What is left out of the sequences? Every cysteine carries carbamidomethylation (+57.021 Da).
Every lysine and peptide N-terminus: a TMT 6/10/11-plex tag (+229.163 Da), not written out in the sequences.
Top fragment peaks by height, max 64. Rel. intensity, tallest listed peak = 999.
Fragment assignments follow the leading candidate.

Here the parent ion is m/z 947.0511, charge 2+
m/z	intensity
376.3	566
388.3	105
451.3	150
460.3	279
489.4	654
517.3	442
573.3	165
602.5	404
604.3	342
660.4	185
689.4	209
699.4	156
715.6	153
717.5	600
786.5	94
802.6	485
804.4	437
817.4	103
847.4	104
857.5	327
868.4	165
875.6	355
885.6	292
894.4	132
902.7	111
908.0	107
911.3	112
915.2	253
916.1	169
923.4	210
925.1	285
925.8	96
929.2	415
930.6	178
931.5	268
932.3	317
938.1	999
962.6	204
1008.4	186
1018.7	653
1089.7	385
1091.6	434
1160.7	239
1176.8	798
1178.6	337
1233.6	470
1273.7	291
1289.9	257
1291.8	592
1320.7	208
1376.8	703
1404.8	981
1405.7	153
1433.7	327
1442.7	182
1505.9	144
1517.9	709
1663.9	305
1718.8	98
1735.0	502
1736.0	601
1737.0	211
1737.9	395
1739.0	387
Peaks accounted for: 376.3 is y1 | 489.4 is y2 | 602.5 is y3 | 715.6 is y4 | 802.6 is y5 | 931.5 is y6 | 1018.7 is y7 | 1089.7 is y8 | 1176.8 is y9 | 1289.9 is y10 | 1376.8 is y11 | 1505.9 is y12 | 388.3 is b2 | 517.3 is b3 | 604.3 is b4 | 717.5 is b5 | 804.4 is b6 | 875.6 is b7 | 962.6 is b8 | 1091.6 is b9 | 1178.6 is b10 | 1291.8 is b11 | 1404.8 is b12 | 1517.9 is b13 | 699.4 is b5-H2O | 786.5 is b6-H2O | 857.5 is b7-H2O | 1273.7 is b11-H2O | 689.4 is a5 or y11++ | 938.1 is precursor-H2O++ | 1405.7 is b12 isotope
Ranking:
1. GTESLSASESLILK (near certain, 99%)
Mods: only the fixed ones
Chemical formula: C77[13C]8H147N17[15N]2O28
Theoretical neutral mass: 1892.0872 Da
Precursor error: +0.2 ppm
Explained intensity: 63%
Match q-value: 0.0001
Source protein: E3 ubiquitin-protein ligase MYCBP2 (MYCBP2, O75592)
Organism: Homo sapiens

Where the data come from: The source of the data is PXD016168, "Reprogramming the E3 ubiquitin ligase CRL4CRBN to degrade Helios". Sampled organism(s): Homo sapiens. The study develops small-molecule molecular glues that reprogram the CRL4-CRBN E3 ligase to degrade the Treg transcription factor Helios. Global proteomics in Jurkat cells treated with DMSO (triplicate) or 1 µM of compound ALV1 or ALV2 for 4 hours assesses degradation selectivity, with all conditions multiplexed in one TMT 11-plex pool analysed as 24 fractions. Sample conditions: run type: fraction series; strain: Jurkat; material: cells; health: T-cell acute lymphoblastic leukemia cell line; time: 4 hours; tmt channels: vehicle (DMSO) x3, ALV1 1 µM, ALV2 1 µM; fraction: 10. Protease used: trypsin. Note that the data were acquired on Orbitrap Fusion Lumos with CID fragmentation. Fragment tolerance: 0.5 m/z.